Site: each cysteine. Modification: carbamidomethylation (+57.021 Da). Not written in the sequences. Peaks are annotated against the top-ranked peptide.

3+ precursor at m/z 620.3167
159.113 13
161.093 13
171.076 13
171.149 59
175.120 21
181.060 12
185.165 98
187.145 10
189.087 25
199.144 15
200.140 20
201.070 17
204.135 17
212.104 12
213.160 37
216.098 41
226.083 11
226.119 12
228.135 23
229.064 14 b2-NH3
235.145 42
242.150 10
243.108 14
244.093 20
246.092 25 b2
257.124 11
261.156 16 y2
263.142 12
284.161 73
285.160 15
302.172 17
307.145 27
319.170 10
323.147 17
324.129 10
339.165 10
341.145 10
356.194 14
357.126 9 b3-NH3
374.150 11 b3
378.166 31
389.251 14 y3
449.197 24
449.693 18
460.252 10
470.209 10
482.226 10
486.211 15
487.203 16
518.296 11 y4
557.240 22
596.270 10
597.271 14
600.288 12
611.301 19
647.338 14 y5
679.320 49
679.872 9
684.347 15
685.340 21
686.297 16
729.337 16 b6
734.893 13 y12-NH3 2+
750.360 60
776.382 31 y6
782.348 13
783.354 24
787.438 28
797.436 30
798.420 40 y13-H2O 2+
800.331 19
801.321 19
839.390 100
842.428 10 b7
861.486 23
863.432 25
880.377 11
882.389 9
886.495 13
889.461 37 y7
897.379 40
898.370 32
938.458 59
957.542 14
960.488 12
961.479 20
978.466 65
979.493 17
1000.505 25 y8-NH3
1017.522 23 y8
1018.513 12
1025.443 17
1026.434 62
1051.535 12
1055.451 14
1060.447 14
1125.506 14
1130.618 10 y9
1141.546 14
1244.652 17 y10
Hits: {"MNQQINIQLEEEKNK": "99%"}
Modified residues: none | Theoretical neutral mass: 1857.9255 Da | Mass error: +1.5 ppm | Explained intensity: 15% | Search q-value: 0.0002 | Observed mass: 1857.928 Da | Order taken from the database: M1-N2, Q4-I5, N14-K15

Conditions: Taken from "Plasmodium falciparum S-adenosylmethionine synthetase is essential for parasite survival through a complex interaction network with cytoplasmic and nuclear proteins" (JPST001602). Proteolytic enzyme: trypsin. Fragmentation was carried out by HCD.